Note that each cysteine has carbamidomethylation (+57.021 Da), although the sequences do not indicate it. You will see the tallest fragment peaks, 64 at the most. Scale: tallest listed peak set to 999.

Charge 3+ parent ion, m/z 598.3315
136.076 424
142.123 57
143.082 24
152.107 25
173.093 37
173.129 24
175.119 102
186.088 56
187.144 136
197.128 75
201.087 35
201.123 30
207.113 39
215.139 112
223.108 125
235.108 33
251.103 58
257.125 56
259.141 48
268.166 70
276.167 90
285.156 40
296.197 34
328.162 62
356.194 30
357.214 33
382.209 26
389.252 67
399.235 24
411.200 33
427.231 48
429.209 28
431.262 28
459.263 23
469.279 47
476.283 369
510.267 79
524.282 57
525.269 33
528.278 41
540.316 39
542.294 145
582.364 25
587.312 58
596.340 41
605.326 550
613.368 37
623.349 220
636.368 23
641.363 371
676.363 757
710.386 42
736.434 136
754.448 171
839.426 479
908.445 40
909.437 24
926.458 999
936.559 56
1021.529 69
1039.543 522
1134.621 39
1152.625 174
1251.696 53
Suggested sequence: LTAAGQVLLSYAESITR (confident)
Modified residues: none; Molecular formula: C79H133N21O26; Theoretical neutral mass: 1791.9731 Da; Intensity explained: 92%; Precursor neutral mass: 1791.973 Da; Order taken from the database: L1-T2, G5-Q6
Annotated peaks: immonium Y = 136.076 | internal AA = 143.082 | internal TA = 173.093 | internal LS-28 = 173.129 | y1 = 175.119 | internal GQ = 186.088 | a2 = 187.144 | b2-18 = 197.128 | internal AE = 201.087 | internal LS = 201.123 | internal YA-28 = 207.113 | b2 = 215.139 | internal SY-28 = 223.108 | internal YA = 235.108 | internal SY = 251.103 | internal AGQ = 257.125 | y2-17 = 259.141 | b3-18 = 268.166 | y2 = 276.167 | internal GQV = 285.156 | internal AAGQ = 328.162 | internal AGQV = 356.194 | b4 = 357.214 | y3 = 389.252 | y4 = 476.283 | b6-18 = 524.282 | b6-17 = 525.269 | b6 = 542.294 | y5-18 = 587.312 | y5 = 605.326 | a7 = 613.368 | b7-18 = 623.349 | b7 = 641.363 | y6 = 676.363 | b8-18 = 736.434 | b8 = 754.448 | y7 = 839.426 | y8-18 = 908.445 | y8-17 = 909.437 | y8 = 926.458 | b10-18 = 936.559 | y9-18 = 1021.529 | y9 = 1039.543 | y10-18 = 1134.621 | y10 = 1152.625 | y11 = 1251.696

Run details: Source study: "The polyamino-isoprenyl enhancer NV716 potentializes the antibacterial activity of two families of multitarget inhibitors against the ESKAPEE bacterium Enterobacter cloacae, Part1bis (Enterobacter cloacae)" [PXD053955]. Sample from Enterobacter cloacae. The sample: strain: ATCC 23355; material: cell lysate; extract: streptavidin enrichment of click-labelled proteins. The protease here was trypsin. The instrument was Q Exactive Plus. Fragment m/z values are singly charged equivalents where a charge could be assigned, and as recorded otherwise.